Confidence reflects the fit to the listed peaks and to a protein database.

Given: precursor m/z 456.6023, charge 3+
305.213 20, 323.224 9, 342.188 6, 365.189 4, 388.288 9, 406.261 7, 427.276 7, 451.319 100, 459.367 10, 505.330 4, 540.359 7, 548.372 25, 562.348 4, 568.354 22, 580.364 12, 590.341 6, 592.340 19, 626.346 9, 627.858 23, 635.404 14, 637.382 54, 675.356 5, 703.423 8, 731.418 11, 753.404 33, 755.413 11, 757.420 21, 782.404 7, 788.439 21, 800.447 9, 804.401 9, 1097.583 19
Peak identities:
y1: 451.319
y2: 580.364
y3: 637.382
y4: 800.447
y7^2: 592.340
y8^2: 627.858
b5: 568.354
b6: 731.418
b7: 788.439
y2-H2O: 562.348
a5: 540.359
a6: 703.423
internal-ANR: 342.188
cleaved tag: 305.213
Peptide: LANRLYGEK[TMTpro]
P(correct): 99%
Mods: a TMTpro tag on K9
Precursor mass error: -3.1 ppm
Order not shown by the fragments: N3-L5

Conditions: Species of origin: Homo sapiens. Experimental condition: run type: fraction series; extract: whole proteome (no phospho-enrichment); tmt channels: vehicle (DMSO) or ALK inhibitor (AL1), monoculture or coculture with fibroblasts, 4 replicates each; fraction: 13. Digestion: trypsin. Mass spectrometer: Q Exactive.